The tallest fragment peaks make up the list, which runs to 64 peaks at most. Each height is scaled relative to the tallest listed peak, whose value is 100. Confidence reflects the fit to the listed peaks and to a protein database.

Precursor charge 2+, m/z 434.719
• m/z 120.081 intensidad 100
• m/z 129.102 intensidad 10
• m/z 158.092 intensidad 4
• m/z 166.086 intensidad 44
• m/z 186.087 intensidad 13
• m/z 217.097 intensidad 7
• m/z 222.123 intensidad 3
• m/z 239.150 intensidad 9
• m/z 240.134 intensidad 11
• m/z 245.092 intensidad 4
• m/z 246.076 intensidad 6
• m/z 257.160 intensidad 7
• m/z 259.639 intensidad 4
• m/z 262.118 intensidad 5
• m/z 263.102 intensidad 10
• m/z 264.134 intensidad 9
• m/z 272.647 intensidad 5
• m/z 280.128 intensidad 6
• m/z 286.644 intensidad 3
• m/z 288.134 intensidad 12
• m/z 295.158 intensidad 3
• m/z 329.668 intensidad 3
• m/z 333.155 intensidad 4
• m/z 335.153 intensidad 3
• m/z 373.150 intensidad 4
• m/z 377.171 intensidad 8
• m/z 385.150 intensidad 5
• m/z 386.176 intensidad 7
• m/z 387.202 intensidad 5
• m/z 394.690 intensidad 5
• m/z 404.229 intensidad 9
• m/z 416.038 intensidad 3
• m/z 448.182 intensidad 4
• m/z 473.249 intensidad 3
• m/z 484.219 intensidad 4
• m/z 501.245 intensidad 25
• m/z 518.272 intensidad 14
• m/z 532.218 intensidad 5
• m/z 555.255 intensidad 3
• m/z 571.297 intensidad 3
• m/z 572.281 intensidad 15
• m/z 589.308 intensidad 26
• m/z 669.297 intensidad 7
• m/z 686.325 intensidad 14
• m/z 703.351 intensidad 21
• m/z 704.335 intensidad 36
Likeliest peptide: KQFNANF [confident, 98%]
Elemental formula: C40H57N11O11
Explained intensity: 70%
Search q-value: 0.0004
From protein: Periplasmic chaperone Spy (spy, Q8XDZ4)
Measured neutral mass: 867.423 Da
Termini: one end was not made by the enzyme
Order not fixed by the main ion series: K1-Q2
Labelled peaks:
- 120.081: immonium F
- 158.092: int NA-CO
- 166.086: y1
- 186.087: int NA
- 239.150: b2-H2O
- 240.134: b2-NH3
- 257.160: b2
- 259.639: b4++
- 262.118: y2-H2O
- 263.102: y2-NH3
- 280.128: y2
- 286.644: b5-NH3++
- 295.158: b5++
- 333.155: y3-H2O
- 387.202: b3-NH3
- 404.229: b3
- 448.182: y4-NH3
- 501.245: b4-NH3
- 518.272: b4
- 571.297: b5-H2O
- 572.281: b5-NH3
- 589.308: b5
- 686.325: b6-NH3
- 703.351: b6

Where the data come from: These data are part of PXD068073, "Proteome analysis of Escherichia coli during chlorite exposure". Sample source (organism): Escherichia coli. The peptides result from digestion with trypsin. Acquisition was done on Orbitrap Astral.